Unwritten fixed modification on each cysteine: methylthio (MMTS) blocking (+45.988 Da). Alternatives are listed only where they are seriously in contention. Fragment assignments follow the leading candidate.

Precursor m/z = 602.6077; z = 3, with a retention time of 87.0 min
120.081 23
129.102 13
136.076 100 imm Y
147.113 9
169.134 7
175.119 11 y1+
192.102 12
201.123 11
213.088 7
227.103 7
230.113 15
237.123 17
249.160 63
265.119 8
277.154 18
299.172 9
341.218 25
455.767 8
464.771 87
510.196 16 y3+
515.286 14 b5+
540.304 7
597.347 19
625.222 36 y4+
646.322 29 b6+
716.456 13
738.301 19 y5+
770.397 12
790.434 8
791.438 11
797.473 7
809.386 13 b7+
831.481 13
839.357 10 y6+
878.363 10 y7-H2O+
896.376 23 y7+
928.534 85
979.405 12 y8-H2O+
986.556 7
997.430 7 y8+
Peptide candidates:
1. KGTDIMYTGTLDCWR (very high)
PTMs: only the fixed ones
Molecular formula: C77H120N20O24S3
Error: +3.7 ppm
Bonds covered: 9 of 14
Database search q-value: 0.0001

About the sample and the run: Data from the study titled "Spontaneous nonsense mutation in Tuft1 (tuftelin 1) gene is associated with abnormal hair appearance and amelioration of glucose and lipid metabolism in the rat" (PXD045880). The biological material was derived from Rattus norvegicus. Sample conditions: strain: BXH6 recombinant inbred; material: liver; genotype: wild type. The protein sample was treated with trypsin for digestion. Acquired on Orbitrap Exploris 480 with HCD.